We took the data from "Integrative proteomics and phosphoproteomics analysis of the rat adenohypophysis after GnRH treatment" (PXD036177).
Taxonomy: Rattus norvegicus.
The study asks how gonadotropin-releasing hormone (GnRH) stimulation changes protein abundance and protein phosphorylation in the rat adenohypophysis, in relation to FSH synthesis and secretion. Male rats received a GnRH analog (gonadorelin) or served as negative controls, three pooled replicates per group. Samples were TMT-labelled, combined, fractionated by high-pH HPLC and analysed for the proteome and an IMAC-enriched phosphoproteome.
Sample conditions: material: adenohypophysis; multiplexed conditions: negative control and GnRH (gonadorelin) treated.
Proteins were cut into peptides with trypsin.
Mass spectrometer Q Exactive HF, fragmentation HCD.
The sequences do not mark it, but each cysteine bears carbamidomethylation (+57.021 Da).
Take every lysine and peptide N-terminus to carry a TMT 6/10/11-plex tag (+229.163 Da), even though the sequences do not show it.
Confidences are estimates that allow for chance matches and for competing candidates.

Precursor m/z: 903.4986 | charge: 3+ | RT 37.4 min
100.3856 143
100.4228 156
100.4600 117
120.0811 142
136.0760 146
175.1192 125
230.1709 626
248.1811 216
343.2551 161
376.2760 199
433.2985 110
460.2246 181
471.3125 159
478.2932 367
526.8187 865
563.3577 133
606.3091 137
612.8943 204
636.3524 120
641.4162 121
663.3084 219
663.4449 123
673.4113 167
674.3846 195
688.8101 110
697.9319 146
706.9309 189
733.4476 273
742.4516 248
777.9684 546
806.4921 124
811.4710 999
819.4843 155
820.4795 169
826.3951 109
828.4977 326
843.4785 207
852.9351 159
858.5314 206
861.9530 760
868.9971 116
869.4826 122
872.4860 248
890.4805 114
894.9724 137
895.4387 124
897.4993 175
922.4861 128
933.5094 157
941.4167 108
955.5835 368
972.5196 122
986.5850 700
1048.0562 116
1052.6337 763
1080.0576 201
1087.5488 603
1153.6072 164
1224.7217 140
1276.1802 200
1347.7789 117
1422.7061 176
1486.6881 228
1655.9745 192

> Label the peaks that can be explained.
m/z 811.4710: y10++
m/z 861.9530: b11++
m/z 986.5850: y7+
m/z 230.1709: cleaved tag
m/z 1087.5488: b8+
m/z 843.4785: b6+
m/z 376.2760: y1+
m/z 897.4993: precursor-H2O+++
m/z 343.2551: b1+
m/z 471.3125: b2+
m/z 933.5094: y12++
m/z 136.0760: immonium Y
m/z 972.5196: b7+
m/z 641.4162: b4+
m/z 636.3524: int. N(deam)YK
m/z 433.2985: y2+

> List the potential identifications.
- LQVASDEN(deam)YKDPTNLQGK: 99%

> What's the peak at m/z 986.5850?
You are looking at y7+ at m/z 986.5850, which corresponds to the last 7 residues (PTNLQGK), charge 1+.

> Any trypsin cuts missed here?
1, namely after K10.

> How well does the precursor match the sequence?
Against the calculated m/z of 903.4952, the error is +3.8 ppm.